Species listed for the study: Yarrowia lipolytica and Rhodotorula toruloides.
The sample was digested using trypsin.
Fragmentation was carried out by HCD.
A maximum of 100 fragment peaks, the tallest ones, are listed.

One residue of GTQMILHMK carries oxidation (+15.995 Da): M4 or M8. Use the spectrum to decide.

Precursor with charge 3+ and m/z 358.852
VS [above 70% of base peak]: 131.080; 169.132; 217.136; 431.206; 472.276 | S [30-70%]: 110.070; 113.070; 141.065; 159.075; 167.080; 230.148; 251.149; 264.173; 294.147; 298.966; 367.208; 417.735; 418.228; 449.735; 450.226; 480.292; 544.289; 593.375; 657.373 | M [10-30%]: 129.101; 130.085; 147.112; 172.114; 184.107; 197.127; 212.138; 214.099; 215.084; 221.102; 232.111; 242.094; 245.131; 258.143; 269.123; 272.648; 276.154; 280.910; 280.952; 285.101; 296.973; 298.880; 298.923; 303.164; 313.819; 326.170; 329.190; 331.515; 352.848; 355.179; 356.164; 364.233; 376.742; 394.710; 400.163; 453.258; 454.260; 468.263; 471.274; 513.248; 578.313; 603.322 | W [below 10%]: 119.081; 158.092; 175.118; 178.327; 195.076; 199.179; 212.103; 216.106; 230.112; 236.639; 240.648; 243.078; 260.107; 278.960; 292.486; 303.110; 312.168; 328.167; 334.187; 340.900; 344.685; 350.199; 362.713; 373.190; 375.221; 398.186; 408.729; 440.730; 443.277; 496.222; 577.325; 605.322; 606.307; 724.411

The site is M8, and the peptide is written GTQMILHM[Oxidation]K. M8 accounts for y2 at 294.147, y3 at 431.206 and y4 at 544.289, which M4 cannot do.

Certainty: 99%
Peak labels:
ion	m/z
y1 +K	147.112
y2 +M[Oxidation]	294.147
y3 +H	431.206
y3++	216.106
y4 +L	544.289
y4++	272.648
y5 +I	657.373
y5++	329.190
y6++ +M	394.710
b2 +GT	159.075
y1-H2O	129.101
y1-NH3	130.085
y2-CH4SO	230.148
y3-CH4SO	367.208
y3-CH4SO++	184.107
y4-CH4SO	480.292
y4-CH4SO++	240.648
y5-CH4SO	593.375
y6-CH4SO	724.411
y6-CH4SO++	362.713
y7-NH3++	450.226
b2-H2O	141.065
b3-H2O	269.123
b4-H2O	400.163
b5-H2O	513.248
a2	131.080
parent-H2O+++	352.848
int ILH	364.233
int QMI	373.190
int LHM[Oxidation]	398.186
immonium H	110.070